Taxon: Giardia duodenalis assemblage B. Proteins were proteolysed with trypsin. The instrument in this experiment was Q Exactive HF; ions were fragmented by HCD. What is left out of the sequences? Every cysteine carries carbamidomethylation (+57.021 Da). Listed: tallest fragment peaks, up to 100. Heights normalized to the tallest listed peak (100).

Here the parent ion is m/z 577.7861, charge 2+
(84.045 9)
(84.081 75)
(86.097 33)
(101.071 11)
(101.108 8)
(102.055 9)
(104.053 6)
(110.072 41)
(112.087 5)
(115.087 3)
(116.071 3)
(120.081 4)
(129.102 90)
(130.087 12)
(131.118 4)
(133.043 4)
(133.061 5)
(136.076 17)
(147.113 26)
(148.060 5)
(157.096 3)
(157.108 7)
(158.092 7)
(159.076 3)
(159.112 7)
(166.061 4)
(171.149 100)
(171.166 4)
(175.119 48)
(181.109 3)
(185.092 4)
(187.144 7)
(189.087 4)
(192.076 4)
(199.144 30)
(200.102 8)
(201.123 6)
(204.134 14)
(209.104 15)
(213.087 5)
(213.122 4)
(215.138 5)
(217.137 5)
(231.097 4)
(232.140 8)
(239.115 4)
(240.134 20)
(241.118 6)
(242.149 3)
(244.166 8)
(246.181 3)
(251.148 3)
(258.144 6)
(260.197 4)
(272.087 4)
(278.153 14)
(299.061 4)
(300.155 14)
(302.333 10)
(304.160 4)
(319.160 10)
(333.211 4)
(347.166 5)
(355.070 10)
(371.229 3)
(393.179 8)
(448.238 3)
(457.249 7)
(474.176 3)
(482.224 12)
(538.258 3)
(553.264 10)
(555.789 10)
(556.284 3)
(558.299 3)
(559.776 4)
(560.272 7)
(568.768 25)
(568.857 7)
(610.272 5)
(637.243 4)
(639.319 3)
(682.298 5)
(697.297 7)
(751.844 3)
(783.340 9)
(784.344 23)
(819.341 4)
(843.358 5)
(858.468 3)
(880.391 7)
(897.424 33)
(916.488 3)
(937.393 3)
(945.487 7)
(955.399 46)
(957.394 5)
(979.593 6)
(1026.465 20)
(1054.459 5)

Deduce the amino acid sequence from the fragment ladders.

The precursor at m/z 577.7861, charge 2+, has a neutral mass of 1153.558 Da.

Reading the y ions from the C-terminus, with water plus a proton (19.018) as the start:
y1 175.119: +156.101 = R
y? 610.272: +435.153 = a gap of unknown composition
y? 784.344: +174.072 = maybe S + S
y? 897.424: +113.080 = L/I
y? 1026.465: +129.041 = E
Between the last y ion and the whole peptide (MH+): 128.10 = K

b series read N-terminus first; origin at a proton (1.007):
b2 258.144: +257.137 = maybe E + K, or R + T; order not shown
b3 371.229: +113.085 = L/I

What the steps support is KEL{174.072}{435.153}R; they leave the rest open. L stands for leucine or isoleucine, which have the same mass.

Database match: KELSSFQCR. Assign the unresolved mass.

174.072 = SS (calculated 174.064)
435.153 = FQC[Carbamidomethyl] (calculated 435.158)
Total: 1153.555 Da calculated, 1153.558 Da from the precursor.

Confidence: 99%
Explained peaks:
| m/z | ion |
|---|---|
| 175.119 | y1 |
| 610.272 | y4 |
| 784.344 | y6 |
| 897.424 | y7 |
| 1026.465 | y8 |
| 258.144 | b2 |
| 371.229 | b3 |
| 157.108 | y1-H2O |
| 158.092 | y1-NH3 |
| 880.391 | y7-NH3 |
| 240.134 | b2-H2O |
| 241.118 | b2-NH3 |
| 101.108 | a1 |
| 84.045 | imm. E-H2O |
| 84.081 | imm. K-NH3 |
| 86.097 | imm. L/I |
| 101.071 | imm. Q |
| 102.055 | imm. E |
| 112.087 | imm. R-NH3 |
| 120.081 | imm. F |
| 133.043 | imm. C(cam) |
Likely also present: VVGDTEAYDGK (2+), giving y1 147.113, b2 199.144, y2 204.134, y3 319.160, y4 482.224, y5 553.264, y9 955.399